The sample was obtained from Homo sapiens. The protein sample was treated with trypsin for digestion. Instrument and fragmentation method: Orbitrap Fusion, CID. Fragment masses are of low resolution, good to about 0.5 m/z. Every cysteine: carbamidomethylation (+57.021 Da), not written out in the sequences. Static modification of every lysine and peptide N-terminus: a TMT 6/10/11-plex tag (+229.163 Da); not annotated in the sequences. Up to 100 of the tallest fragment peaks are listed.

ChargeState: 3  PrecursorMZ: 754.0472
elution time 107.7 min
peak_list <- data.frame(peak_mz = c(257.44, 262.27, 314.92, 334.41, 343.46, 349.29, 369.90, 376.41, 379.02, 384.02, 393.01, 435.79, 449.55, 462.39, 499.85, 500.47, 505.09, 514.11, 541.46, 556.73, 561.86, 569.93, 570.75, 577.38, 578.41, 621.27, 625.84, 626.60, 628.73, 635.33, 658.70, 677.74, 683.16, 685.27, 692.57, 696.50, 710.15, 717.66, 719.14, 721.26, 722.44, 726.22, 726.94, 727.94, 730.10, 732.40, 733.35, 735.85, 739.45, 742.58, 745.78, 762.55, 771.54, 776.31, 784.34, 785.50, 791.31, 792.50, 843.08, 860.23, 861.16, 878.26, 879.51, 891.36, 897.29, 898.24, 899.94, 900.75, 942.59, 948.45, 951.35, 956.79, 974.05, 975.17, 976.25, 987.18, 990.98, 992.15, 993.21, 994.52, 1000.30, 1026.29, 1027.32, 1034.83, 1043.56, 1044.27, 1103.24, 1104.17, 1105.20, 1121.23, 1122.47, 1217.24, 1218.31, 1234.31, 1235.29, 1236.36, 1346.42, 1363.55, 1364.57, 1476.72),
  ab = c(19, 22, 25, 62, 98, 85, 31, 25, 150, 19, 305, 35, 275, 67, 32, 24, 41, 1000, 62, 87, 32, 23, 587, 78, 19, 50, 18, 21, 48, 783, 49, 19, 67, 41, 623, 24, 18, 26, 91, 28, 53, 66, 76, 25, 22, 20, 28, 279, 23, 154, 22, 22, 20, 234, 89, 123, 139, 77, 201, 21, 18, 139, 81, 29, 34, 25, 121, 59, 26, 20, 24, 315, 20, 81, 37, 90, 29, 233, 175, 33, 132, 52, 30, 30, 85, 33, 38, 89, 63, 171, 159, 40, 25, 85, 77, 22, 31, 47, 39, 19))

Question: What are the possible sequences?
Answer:
1) SSHSGVLEIENSVDDLSSR: 99%

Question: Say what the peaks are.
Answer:
  349.29 y3
  577.38 y5
  692.57 y6
  791.31 y7
  878.26 y8
  992.15 y9
  1121.23 y10
  1234.31 y11
  1363.55 y12
  1476.72 y13
  685.27 b5
  343.46 b5++
  784.34 b6
  393.01 b6++
  897.29 b7
  449.55 b7++
  1026.29 b8
  514.11 b8++
  570.75 b9++
  635.33 b10++
  735.85 b12++
  899.94 b15++
  956.79 b16++
  1000.30 b17++
  1043.56 b18++
  879.51 b7-H2O
  776.31 b13-NH3++ or b13-H2O++
  578.41 y5 isotope
  792.50 y7 isotope
  993.21 y9 isotope
  1027.32 b8 isotope
  1235.29 y11 isotope